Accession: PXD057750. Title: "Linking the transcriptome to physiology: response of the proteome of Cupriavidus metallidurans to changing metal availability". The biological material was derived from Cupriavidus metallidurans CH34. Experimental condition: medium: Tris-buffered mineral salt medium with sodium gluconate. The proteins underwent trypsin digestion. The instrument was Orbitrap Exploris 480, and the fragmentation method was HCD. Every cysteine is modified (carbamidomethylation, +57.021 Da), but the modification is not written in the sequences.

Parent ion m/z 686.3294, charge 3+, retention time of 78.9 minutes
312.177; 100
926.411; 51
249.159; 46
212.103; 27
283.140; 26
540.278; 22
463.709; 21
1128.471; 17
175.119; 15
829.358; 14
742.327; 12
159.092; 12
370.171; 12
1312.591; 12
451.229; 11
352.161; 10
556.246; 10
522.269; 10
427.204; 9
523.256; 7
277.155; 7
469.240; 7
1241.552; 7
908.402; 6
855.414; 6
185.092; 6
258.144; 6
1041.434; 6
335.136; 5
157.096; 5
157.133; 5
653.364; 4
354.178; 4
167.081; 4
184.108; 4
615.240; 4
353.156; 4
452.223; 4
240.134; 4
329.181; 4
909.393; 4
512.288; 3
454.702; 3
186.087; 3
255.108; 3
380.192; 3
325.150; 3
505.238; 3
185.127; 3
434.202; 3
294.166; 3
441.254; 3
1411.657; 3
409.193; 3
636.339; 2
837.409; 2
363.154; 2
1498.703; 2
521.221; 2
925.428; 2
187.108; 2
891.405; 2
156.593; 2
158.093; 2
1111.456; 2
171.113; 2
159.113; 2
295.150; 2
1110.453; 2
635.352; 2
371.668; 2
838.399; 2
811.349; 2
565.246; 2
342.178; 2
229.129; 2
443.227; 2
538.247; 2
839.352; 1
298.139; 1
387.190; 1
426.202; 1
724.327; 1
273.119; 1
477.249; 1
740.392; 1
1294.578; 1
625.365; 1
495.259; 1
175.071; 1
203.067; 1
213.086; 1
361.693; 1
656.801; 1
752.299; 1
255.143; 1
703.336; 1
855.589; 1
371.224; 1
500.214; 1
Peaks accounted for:
175.119: y1 +R
312.177: y2 +H
156.593: y2^2+
427.204: y3 +N[Deamidated]
556.246: y4 +E
742.327: y5 +W
371.668: y5^2+
829.358: y6 +S
926.411: y7 +P
463.709: y7^2+
1041.434: y8 +D
521.221: y8^2+
1128.471: y9 +S
1241.552: y10 +I
1312.591: y11 +A
656.801: y11^2+
1411.657: y12 +V
1498.703: y13 +S
277.155: b2 +LY
158.093: y1-NH3
294.166: y2-H2O
295.150: y2-NH3
409.193: y3-H2O
363.154: y5-NH3^2+
811.349: y6-H2O
908.402: y7-H2O
909.393: y7-NH3
454.702: y7-H2O^2+
1110.453: y9-H2O
1294.578: y11-H2O
249.159: a2
157.096: int(PS-CO)
157.133: int(AI-CO)
159.113: int(SV-CO)
167.081: int(PS-H2O)
171.113: int(VA)
175.071: int(SD-CO)
184.108: int(PN-CO)
185.092: int(PS)
185.127: int(AI)
186.087: int(NA)
187.108: int(SV)
203.067: int(SD)
212.103: int(PN)
213.086: int(DP)
240.134: int(ASV-H2O)
255.108: int(NAS-H2O)
258.144: int(ASV)
273.119: int(NAS)
283.140: int(PNA)
329.181: int(ASVA)
370.171: int(PNAS)
387.190: int(AISD)
469.240: int(PNASV)
500.214: int(PSWE)
540.278: int(PNASVA)
615.240: int(PSWEN[Deamidated])
752.299: int(PSWEN[Deamidated]H)
159.092: imm W
1111.456: y9-H2O isotope
Best candidate: LYPNASVAISDPSWEN[Deamidated]HR
Estimated confidence: 0.99
Modified residues: deamidation on N16; Chemical formula: C91H133N25O30; Calculated mass: 2055.9650 Da; Error: +0.7 ppm; Share of listed intensity explained: 82%; Protein match: Aminotransferase (tyrB, Q1LPM2); Residues: 119-136; Measured neutral mass: 2055.966 Da; Order taken from the database: L1-Y2, P3-A5